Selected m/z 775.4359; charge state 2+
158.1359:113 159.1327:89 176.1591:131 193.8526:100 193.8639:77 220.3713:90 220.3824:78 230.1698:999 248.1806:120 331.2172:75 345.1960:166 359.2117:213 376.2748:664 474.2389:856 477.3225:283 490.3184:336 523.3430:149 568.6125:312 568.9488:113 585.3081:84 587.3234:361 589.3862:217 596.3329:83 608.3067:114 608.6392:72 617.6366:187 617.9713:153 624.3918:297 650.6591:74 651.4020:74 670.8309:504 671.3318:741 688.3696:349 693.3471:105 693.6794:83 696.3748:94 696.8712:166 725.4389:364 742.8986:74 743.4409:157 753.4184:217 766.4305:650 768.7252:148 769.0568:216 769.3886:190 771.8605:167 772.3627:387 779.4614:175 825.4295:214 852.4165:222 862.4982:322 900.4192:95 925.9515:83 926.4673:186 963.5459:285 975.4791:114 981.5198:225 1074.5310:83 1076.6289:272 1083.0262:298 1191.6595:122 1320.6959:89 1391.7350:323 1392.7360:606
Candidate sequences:
- (+229.16)-EDITHTFTK(+229.16): 99%
Precursor error: +1.2 ppm
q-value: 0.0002
Order taken from the database: none
Assignments: intact tag at 230.1698; b2 at 474.2389; y1 at 376.2748; precursor-H2O++ at 766.4305; y4 at 725.4389; b3 at 587.3234; b4 at 688.3696; y5 at 862.4982; y3 at 624.3918; y6 at 963.5459; y2 at 477.3225; y7 at 1076.6289; b5 at 825.4295; b1 at 359.2117; y8 at 1191.6595; y8++ at 596.3329; a1 at 331.2172

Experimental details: Organism: Oceanidesulfovibrio marinus. Experimental condition: run type: fraction series; strain: CS1; material: cells. Digestion was done with trypsin. Measured on Q Exactive Plus (HCD).